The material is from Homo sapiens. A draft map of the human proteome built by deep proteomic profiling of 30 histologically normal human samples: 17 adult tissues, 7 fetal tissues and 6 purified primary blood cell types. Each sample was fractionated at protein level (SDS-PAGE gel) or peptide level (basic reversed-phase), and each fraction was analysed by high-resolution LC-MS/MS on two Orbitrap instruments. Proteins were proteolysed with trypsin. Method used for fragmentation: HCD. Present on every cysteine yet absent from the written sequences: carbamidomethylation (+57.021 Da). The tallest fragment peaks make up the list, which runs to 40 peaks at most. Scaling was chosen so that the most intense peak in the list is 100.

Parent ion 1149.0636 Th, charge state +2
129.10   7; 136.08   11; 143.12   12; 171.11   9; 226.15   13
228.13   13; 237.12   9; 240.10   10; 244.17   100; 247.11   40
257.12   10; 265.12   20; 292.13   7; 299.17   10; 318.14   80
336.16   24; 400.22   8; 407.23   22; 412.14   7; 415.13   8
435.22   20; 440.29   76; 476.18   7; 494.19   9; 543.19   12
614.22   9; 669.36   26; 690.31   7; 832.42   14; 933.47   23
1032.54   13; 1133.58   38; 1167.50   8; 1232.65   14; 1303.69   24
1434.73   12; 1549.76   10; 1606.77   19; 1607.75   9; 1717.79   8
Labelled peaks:
  129.10 y1-H2O+
  136.08 Y immonium
  143.12 internal-AV-CO
  171.11 internal-AV
  226.15 y2-H2O+
  228.13 internal-VQ
  237.12 a2+
  244.17 y2+
  247.11 b2-H2O+
  257.12 internal-QQ
  265.12 b2+
  299.17 internal-AVQ
  318.14 b3-H2O+
  336.16 b3+
  400.22 internal-TAVQ
  407.23 a4+
  435.22 b4+
  440.29 y4+
  669.36 y7+
  832.42 y8+
  933.47 y9+
  1032.54 y10+
  1133.58 y11+
  1232.65 y12+
  1303.69 y13+
  1434.73 y14+
  1549.76 y15+
  1606.77 y16+
Peptide call: YTAVQQGN[Deamidated]MAVTVTYGGDPVPK (confidence 99%)
Modified residues: deamidation on N8
Precursor error: +3.5 ppm
Intensity explained: 87%
Protein match: Filamin-C (FLNC, Q14315)
Protein positions: 932-953